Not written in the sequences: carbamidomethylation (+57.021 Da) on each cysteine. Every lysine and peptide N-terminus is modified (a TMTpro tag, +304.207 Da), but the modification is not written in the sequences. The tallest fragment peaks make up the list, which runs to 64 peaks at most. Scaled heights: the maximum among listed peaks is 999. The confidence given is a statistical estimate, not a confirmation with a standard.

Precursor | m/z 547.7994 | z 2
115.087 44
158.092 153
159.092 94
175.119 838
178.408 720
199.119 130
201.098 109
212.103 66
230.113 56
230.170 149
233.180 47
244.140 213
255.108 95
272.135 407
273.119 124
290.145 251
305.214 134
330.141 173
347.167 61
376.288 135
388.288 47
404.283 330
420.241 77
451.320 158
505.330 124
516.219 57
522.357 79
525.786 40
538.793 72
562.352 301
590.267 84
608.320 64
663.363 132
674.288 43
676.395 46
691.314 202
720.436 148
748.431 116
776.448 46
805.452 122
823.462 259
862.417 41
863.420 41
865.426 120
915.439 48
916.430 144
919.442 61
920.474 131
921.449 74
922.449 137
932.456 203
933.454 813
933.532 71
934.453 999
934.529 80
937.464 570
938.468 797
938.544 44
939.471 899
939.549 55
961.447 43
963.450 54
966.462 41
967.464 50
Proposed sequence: VTGWGN(+0.98)R - near certain
Modified residues: deamidation on N6 | Monoisotopic mass: 1093.5841 Da | Mass error: +0.1 ppm | Share of listed intensity explained: 34% | Bond coverage: 6 of 6 | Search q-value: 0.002 | From protein: Prothrombin (F2, P00735) | Protein's organism: Bos taurus
Fragment ions: 175.119 is y(1); 290.145 is y(2); 347.167 is y(3); 590.267 is y(5); 691.314 is y(6); 404.283 is b(1); 505.330 is b(2); 562.352 is b(3); 748.431 is b(4); 805.452 is b(5); 920.474 is b(6); 158.092 is y(1)-NH3; 272.135 is y(2)-H2O; 273.119 is y(2)-NH3; 330.141 is y(3)-NH3; 516.219 is y(4)-NH3; 674.288 is y(6)-NH3; 376.288 is a(1); 720.436 is a(4); 538.793 is precursor-H2O++; 159.092 is immonium W; 305.214 is cleaved tag

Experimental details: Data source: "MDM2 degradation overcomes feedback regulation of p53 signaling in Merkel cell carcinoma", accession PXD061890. The biological source of the sample is Homo sapiens. The proteins had been digested by trypsin. Spectra were recorded on Orbitrap Fusion Lumos using HCD fragmentation.